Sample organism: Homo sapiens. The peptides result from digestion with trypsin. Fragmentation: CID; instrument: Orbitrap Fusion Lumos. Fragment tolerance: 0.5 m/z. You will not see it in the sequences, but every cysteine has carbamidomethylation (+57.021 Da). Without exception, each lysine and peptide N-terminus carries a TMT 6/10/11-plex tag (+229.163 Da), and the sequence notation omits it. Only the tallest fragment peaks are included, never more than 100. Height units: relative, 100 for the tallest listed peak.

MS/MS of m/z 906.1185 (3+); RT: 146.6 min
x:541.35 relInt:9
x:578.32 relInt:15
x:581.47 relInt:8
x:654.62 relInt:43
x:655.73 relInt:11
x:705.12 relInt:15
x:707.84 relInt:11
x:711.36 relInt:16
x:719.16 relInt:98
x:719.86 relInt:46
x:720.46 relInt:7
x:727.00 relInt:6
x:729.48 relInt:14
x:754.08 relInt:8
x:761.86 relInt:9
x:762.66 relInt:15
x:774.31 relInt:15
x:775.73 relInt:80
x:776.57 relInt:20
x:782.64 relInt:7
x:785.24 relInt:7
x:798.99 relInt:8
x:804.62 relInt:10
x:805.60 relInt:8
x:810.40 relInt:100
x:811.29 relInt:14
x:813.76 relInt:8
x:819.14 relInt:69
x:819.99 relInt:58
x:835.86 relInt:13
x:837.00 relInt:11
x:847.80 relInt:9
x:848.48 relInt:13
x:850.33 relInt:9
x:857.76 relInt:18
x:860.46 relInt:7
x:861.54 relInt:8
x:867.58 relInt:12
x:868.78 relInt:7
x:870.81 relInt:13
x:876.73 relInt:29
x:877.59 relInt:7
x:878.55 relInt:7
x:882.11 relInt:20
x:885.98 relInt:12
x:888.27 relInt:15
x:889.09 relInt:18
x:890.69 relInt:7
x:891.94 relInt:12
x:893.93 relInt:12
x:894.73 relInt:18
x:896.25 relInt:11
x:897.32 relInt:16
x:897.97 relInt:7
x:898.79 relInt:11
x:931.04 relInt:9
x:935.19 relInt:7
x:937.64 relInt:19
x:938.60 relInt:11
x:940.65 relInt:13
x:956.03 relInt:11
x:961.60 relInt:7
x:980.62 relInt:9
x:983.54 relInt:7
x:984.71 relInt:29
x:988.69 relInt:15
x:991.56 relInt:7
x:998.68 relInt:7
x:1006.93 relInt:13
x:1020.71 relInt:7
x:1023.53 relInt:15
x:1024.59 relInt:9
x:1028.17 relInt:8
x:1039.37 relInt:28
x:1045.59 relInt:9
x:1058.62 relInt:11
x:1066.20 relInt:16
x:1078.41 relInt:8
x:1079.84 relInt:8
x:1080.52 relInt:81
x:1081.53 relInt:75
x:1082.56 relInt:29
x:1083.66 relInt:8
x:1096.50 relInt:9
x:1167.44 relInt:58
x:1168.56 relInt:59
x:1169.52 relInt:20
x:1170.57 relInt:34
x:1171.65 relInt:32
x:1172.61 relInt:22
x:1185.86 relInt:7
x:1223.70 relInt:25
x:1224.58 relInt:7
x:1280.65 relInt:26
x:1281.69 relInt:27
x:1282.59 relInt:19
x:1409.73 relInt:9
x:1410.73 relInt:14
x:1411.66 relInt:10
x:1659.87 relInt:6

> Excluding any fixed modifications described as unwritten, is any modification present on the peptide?
No, none to report.

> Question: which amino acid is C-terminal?
That is arginine (R).

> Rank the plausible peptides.
EQELFFFHELSPGSCFFLPR [99%]

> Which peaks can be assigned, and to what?
810.40 b11-H2O++ or b11-NH3++ | 719.16 b9++ | 1080.52 y9 | 775.73 b10++ | 819.14 b11++ | 1167.44 y10 | 654.62 b8++ | 1170.57 b7 | 1280.65 y11 | 711.36 b4-H2O | 1023.53 b6 | 729.48 b4 | 848.48 a5 | 867.58 b12++ | 896.25 b13++ | 1024.59 b6 isotope | 1409.73 y12 | 983.54 y8

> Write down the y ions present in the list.
y8, y9, y10, y11 and y12.

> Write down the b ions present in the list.
b4, b6, b7, b8, b9, b10, b11, b12 and b13.

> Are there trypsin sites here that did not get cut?
The peptide contains none.